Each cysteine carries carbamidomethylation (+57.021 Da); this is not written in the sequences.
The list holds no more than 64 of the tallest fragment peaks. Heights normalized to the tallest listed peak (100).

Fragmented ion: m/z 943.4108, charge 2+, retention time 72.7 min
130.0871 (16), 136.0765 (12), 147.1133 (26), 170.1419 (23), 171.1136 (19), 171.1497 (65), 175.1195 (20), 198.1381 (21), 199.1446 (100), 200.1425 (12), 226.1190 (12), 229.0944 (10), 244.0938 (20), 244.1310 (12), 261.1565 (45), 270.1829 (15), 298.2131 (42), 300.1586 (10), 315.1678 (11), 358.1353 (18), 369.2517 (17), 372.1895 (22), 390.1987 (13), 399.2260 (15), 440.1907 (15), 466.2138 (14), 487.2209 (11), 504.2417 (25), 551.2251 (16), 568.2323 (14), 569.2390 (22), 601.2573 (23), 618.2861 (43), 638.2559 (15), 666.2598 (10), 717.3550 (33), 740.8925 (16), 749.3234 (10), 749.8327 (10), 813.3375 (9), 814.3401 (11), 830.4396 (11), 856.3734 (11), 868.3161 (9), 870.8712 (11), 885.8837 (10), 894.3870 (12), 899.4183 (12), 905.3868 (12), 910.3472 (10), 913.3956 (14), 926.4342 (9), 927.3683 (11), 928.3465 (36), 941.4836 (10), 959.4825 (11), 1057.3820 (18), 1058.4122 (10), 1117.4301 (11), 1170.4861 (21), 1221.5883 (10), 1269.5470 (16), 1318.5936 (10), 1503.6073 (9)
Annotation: {"y1 +K": 147.1133, "y2 +N": 261.1565, "y3 +E": 390.1987, "y4 +N": 504.2417, "y5 +N": 618.2861, "y6 +V": 717.3550, "y7 +I": 830.4396, "y8 +E": 959.4825, "y10 +FD": 1221.5883, "b2 +VV": 199.1446, "b3 +V": 298.2131, "b4 +A": 369.2517, "y1-NH3": 130.0871, "y2-NH3": 244.1310, "y3-H2O": 372.1895, "y4-NH3": 487.2209, "y5-NH3": 601.2573, "y11-NH3": 1318.5936, "a2": 171.1497, "int VA": 171.1136, "int NN": 229.0944, "int NE": 244.0938, "int VVA": 270.1829, "int NNE": 358.1353}
Best match: VVVAENFDEIVNNENK and an iron(III) ion in place of three protons (+52.911 Da), position not fixed by the fragments
Probability: 90%
Organism: Homo sapiens
Neutral mass: 1884.807 Da

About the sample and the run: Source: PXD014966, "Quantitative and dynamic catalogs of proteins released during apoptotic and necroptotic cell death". The sample material stems from Homo sapiens. enzyme=trypsin. The method of fragmentation was HCD.